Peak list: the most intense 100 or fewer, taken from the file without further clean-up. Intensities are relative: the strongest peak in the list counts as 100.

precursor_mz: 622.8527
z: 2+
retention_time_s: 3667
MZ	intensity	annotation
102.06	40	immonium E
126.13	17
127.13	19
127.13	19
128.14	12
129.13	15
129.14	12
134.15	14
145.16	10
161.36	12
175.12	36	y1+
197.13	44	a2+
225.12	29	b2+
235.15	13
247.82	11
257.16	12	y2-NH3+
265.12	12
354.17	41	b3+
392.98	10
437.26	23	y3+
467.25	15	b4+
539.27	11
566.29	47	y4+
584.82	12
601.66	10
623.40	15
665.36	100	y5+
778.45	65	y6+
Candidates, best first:
1. Q[Ammonia-loss]LELLVEYVR (medium)
Observed mass: 1243.691 Da

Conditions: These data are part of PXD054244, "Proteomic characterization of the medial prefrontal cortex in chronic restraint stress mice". Organism of origin: Mus musculus. Recorded for this sample: material: medial prefrontal cortex. Proteins were subjected to digestion with trypsin. Instrument used: Orbitrap Fusion Lumos.